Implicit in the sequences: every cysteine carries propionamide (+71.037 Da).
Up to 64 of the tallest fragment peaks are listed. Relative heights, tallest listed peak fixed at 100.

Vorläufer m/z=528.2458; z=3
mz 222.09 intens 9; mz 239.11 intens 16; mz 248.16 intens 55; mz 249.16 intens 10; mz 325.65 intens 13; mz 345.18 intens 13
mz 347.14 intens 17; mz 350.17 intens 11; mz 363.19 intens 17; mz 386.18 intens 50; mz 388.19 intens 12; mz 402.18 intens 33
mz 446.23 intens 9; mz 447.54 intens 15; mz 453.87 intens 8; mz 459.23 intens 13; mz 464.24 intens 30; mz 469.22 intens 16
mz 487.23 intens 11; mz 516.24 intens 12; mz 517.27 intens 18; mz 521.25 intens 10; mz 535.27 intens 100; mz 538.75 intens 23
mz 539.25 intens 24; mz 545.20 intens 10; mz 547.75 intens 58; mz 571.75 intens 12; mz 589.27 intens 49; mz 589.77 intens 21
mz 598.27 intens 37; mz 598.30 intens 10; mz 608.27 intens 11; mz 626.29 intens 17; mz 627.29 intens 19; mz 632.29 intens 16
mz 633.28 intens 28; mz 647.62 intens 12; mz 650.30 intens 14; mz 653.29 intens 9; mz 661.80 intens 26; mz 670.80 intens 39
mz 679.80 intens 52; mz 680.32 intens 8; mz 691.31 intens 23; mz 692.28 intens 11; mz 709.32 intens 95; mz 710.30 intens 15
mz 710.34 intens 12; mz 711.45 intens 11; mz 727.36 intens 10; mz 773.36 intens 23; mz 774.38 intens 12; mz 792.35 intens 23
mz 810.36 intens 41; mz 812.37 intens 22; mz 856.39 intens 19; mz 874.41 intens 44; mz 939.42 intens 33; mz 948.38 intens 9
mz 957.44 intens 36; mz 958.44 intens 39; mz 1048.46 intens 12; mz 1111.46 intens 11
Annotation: {"248.16": "y_2 +TK", "363.19": "y_3 +D", "464.24": "y_4 +T", "535.27": "y_5 +A", "709.32": "y_6 +C", "810.36": "y_7 +T", "957.44": "y_8 +F", "547.75": "y_9++ +H", "598.27": "y_10++ +T", "679.80": "y_11++ +Y", "388.19": "b_3 +(pyro)-EIY", "626.29": "b_5 +TH", "773.36": "b_6 +F", "874.41": "b_7 +T", "1048.46": "b_8 +C", "345.18": "y_3-H2O", "446.23": "y_4-H2O", "517.27": "y_5-H2O", "691.31": "y_6-H2O", "792.35": "y_7-H2O", "939.42": "y_8-H2O", "538.75": "y_9-H2O++", "539.25": "y_9-NH3++", "589.27": "y_10-H2O++", "589.77": "y_10-NH3++", "670.80": "y_11-H2O++", "608.27": "b_5-H2O", "856.39": "b_7-H2O", "598.30": "a_5", "239.11": "int(TH)", "386.18": "int(THF)", "402.18": "int(YTH)", "487.23": "int(THFT)", "958.44": "y_8 iso1"}
Possible peptides:
- (pyro)-EIYTHFTCATDTK	70%
- something else	30%
Neutral mass: 1581.716 Da

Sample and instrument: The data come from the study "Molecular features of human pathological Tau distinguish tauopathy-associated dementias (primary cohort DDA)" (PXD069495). The material is from Homo sapiens. The sample: material: cerebral cortex; clinical group: Alzheimer disease; extract: sarkosyl-insoluble fraction. The digesting enzyme was trypsin. The instrument used was timsTOF Pro.